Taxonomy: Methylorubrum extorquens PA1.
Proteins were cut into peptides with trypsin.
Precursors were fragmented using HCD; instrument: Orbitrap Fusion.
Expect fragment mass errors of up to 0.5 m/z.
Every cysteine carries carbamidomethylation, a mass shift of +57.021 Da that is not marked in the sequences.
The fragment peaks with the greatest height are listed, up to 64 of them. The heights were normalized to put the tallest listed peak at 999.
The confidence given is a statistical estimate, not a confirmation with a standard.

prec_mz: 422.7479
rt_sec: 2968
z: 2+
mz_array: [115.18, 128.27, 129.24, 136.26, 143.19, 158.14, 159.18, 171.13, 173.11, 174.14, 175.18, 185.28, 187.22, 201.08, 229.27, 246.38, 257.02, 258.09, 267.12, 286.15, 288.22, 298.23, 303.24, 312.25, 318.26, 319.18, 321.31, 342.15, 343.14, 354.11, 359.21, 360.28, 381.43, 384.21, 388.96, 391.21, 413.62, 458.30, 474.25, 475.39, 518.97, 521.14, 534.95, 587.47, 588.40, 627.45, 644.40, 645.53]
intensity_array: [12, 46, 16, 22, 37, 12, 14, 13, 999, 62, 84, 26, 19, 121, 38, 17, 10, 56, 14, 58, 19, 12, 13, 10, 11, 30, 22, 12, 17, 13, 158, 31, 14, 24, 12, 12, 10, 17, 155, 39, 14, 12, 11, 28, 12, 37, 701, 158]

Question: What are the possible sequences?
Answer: SIGLDLAR (99%)

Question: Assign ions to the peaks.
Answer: 173.11 = a2; 175.18 = y1; 201.08 = b2; 258.09 = b3; 359.21 = y3; 360.28 = y3 isotope; 474.25 = y4; 475.39 = y4 isotope; 587.47 = y5; 588.40 = y5 isotope; 627.45 = y6-NH3; 644.40 = y6; 645.53 = y6 isotope

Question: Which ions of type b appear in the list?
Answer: b2 and b3.

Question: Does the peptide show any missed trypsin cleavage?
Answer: The peptide contains none.

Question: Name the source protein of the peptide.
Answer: non-specific serine/threonine protein kinase (TK0001_1349, A0A2N9AKQ6), residues 338 to 345; number of other genes with the same peptide: 1.